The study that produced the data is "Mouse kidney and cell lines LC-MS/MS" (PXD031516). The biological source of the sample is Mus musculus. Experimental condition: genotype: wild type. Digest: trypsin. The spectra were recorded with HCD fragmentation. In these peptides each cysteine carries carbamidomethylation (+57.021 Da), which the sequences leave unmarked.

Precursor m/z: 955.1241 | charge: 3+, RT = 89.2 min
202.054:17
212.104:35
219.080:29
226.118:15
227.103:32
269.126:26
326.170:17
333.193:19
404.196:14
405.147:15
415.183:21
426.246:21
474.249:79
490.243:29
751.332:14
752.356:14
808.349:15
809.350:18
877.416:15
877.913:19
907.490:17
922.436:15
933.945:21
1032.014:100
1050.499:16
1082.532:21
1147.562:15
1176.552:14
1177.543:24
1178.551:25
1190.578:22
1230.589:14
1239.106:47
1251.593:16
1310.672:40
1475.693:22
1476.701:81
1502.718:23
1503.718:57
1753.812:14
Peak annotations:
1032.014: y19^2+
1239.106: y23^2+
1190.578: y22^2+
1082.532: y20^2+
415.183: PSET internal
933.945: y17^2+
877.913: y16^2+ M+1
907.490: y9
877.416: y16^2+
1230.589: y23-NH3^2+
1753.812: y16
Interpretation: AEWPSETPVLCQQCGGRPGVTFTSAK, probability 0.90
Modified residues: only the fixed ones
Chemical formula: C123H191N35O40S2
Theoretical neutral mass: 2862.3429 Da
Matched intensity: 29%
Cleavages seen: 7 of 25
Protein match: (E3-independent) E2 ubiquitin-conjugating enzyme UBE2O (Ube2o, Q6ZPJ3)
Location: 897-922
Observed mass: 2862.350 Da